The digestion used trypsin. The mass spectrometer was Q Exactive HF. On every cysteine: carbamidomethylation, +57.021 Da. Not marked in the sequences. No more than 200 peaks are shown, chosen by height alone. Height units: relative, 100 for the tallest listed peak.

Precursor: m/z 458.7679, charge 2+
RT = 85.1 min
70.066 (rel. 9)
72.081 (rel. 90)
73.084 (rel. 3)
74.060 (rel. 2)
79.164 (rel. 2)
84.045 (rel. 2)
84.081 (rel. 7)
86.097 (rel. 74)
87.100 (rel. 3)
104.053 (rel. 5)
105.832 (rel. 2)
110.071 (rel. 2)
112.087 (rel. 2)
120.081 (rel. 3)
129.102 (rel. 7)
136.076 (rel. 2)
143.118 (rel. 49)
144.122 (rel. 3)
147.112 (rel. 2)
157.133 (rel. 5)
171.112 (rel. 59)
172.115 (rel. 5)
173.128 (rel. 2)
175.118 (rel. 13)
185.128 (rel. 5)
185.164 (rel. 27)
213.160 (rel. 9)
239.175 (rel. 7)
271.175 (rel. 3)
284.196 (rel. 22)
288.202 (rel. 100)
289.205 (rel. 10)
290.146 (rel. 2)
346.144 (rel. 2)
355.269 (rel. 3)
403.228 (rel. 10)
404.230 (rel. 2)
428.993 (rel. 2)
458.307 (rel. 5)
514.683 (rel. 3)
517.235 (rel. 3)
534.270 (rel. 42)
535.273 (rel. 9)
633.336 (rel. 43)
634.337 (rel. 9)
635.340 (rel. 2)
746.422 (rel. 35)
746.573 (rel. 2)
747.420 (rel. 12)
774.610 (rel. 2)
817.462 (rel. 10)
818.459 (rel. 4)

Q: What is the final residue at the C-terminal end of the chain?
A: R, arginine.

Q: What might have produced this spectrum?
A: VALVMDLR (confident, 99%)

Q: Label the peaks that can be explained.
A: y1 at 175.118 | y2 at 288.202 | y3 at 403.228 | y4 at 534.270 | y5 at 633.336 | y6 at 746.422 | y7 at 817.462 | b2 at 171.112 | b3 at 284.196 | y2-NH3 at 271.175 | a2 at 143.118 | int(AL-CO) at 157.133 | int(AL) at 185.128 | int(LV-CO) at 185.164 | int(LV) at 213.160 | int(VMD) at 346.144 | imm V at 72.081 | imm L/I at 86.097 | imm M at 104.053 | imm R-NH3 at 112.087 | imm V isotope at 73.084 | imm L/I isotope at 87.100 | a2 isotope at 144.122 | b2 isotope at 172.115 | y2 isotope at 289.205 | y3 isotope at 404.230 | y4 isotope at 535.273 | y5 isotope at 634.337 | y5 2nd isotope at 635.340 | y6 isotope at 747.420 | y7 isotope at 818.459

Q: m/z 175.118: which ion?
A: You are looking at y1 at m/z 175.118, which corresponds to the last residue (R), charge 1+.

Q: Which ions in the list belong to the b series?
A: b2 and b3.

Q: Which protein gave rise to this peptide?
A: Nucleotide-binding protein (BATR1942_15290, A0ABM5M1D5), residues 62 to 69.